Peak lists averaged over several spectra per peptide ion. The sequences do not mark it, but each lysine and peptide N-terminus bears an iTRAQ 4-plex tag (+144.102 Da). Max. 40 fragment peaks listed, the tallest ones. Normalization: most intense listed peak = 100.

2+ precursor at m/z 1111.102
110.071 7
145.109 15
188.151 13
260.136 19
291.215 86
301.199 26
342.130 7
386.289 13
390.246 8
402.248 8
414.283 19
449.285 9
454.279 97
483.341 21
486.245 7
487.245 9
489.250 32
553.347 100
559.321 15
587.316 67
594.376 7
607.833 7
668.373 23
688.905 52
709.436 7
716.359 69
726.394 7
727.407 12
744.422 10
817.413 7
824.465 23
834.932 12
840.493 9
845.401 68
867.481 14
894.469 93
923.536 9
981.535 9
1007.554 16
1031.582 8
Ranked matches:
  DLDVEEPKLPEDVYK - confident
Chemical formula: C92[13C]9H161N20[15N]3O32
Calculated mass: 2220.1891 Da
Share of listed intensity explained: 82%
Cleavages seen: 11 of 14
Interpreted peaks:
ion	m/z
y3	553.347
y2	454.279
y6	894.469
y1	291.215
b5	716.359
b6	845.401
b4	587.316
y9^2+	688.905
y4	668.373
internal PKLPED	824.465
internal PKL	483.341
b1	260.136
y7	1007.554
a4	559.321
cleaved tag	145.109
y12^2+	867.481
internal KL	386.289
b12^2+	834.932
y10-18^2+	744.422
y14^2+	981.535
internal PKLPE	709.436
b8^2+	607.833
internal PED	342.130
a6	817.413

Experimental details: The material is from Plasmodium falciparum. Peptide fragmentation: HCD.